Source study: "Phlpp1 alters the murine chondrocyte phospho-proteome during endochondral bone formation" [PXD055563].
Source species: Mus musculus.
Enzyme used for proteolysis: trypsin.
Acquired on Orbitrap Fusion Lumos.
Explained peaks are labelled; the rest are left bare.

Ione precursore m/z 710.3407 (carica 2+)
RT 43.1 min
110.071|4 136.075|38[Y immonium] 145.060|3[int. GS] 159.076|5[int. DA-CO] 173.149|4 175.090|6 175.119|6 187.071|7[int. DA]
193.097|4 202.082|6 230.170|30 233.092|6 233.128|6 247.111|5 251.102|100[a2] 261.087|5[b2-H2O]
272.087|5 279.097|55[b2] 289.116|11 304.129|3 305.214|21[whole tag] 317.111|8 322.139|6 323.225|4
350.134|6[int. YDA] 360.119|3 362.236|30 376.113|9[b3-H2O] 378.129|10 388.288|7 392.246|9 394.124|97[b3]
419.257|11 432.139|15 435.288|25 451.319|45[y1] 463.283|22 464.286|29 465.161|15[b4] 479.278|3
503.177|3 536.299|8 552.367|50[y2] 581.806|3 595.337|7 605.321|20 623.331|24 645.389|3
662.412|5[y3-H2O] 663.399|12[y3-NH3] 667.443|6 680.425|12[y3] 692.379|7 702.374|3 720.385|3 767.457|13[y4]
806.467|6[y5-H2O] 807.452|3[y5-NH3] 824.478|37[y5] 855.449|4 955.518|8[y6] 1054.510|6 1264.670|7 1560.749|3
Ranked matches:
#1 DYDAMGSQTK(+304.21) | secure, 99%
Mods: a TMTpro tag on K10
Elemental formula: C53[13C]7H95N13[15N]2O22S
Theoretical neutral mass: 1418.6672 Da
Precursor mass error: -0.3 ppm
Matched intensity: 59%
Bond coverage: 8 of 9
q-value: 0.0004
Protein: RuvB-like 2 (Ruvbl2, Q9WTM5)
Protein positions: 214-223
Taxon: Mus musculus
Measured neutral mass: 1418.667 Da
Order taken from the database: D1-Y2